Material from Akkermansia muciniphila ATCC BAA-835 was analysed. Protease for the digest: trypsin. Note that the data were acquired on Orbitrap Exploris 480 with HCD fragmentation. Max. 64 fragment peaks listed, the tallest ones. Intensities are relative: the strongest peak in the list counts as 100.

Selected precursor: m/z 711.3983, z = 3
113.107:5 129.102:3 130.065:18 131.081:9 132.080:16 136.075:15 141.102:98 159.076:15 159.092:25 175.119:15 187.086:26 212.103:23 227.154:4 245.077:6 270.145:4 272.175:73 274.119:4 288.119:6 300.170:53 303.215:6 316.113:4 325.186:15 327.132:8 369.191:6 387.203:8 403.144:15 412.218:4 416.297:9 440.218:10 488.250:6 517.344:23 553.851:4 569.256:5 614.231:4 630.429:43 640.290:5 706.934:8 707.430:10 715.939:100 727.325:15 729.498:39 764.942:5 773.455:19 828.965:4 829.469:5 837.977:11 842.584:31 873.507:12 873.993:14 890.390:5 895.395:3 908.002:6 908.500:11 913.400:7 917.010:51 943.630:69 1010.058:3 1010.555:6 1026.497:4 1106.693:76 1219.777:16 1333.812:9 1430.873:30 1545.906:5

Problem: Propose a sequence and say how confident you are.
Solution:
1) LWSAEDPNLYTLVLTLKR (99%)

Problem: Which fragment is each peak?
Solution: internal SA-28 131.08 | imm(Y) 136.08 | internal SA 159.08 | imm(W) 159.09 | y1 175.12 | internal PN 212.10 | internal ED 245.08 | a2 272.18 | internal WS 274.12 | internal SAE 288.12 | b2 300.17 | y2 303.22 | internal AED 316.11 | internal PNL 325.19 | internal DPN 327.13 | b3-18 369.19 | b3 387.20 | internal SAED 403.14 | y3 416.30 | internal PNLY 488.25 | y4 517.34 | y9^2+ 553.85 | y5 630.43 | y12-18^2+ 706.93 | y12-17^2+ 707.43 | y12^2+ 715.94 | y6 729.50 | y13-17^2+ 764.94 | y13^2+ 773.46 | y14-18^2+ 828.97 | y14-17^2+ 829.47 | y14^2+ 837.98 | y7 842.58 | b8-18 895.40 | y16-18^2+ 908.00 | y16-17^2+ 908.50 | b8 913.40 | y16^2+ 917.01 | y8 943.63 | y17^2+ 1010.06 | y17^2+ 13C 1010.56 | b9 1026.50 | y9 1106.69 | y10 1219.78 | y11 1333.81 | y12 1430.87 | y13 1545.91

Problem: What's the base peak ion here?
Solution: Assignment for m/z 715.939: y12^2+, i.e. the last 12 residues (PNLYTLVLTLKR), charge 2+.